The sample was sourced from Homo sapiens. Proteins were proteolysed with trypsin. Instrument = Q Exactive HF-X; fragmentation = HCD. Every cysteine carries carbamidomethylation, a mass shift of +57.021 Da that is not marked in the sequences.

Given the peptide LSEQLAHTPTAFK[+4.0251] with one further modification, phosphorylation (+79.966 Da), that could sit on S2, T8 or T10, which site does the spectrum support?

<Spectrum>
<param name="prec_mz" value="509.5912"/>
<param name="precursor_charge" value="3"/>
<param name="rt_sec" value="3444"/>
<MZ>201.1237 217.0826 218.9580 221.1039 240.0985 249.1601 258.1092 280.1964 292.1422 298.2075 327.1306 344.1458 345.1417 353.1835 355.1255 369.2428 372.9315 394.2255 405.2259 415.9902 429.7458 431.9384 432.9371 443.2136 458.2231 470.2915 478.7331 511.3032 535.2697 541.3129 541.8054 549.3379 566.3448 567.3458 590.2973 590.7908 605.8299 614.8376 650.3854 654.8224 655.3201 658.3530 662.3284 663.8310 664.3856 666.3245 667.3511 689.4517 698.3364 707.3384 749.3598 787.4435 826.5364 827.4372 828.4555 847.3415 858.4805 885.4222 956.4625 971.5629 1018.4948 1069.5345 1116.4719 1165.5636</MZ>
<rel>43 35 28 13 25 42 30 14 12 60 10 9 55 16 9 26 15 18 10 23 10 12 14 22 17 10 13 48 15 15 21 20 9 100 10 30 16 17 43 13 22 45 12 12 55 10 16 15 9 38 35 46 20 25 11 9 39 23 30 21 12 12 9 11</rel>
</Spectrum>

The modification is assigned to T8: LSEQLAHT[+79.9663]PTAFK[+4.0251]. The ion evidence from y4 at 470.2915 and y5 at 567.3458 matches a modified T8 and not a modification on T10. It is T8, and not S2, that fits b2 at 201.1237, y7 at 885.4222 and y8 at 956.4625.

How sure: 0.99
Ions assigned: 201.12 (b2), 217.08 (internal SE), 240.10 (internal EQ-18), 258.11 (internal EQ), 280.20 (y2-18), 298.21 (y2), 327.13 (internal SEQ-18), 345.14 (internal SEQ), 369.24 (y3), 394.23 (y7-98(2+)), 429.75 (y8-98(2+)), 443.21 (y7(2+)), 458.22 (b4), 470.29 (y4), 478.73 (y8(2+)), 535.27 (y9(2+)), 549.34 (y5-18), 567.35 (y5), 590.30 (y10-18(2+)), 590.79 (y10-17(2+)), 614.84 (y11-98(2+)), 650.39 (y6-98), 654.82 (y11-18(2+)), 655.32 (y11-17(2+)), 658.35 (y12-98(2+)), 663.83 (y11(2+)), 698.34 (y12-18(2+)), 707.34 (y12(2+)), 787.44 (y7-98), 858.48 (y8-98), 885.42 (y7), 956.46 (y8), 971.56 (y9-98), 1069.53 (y9)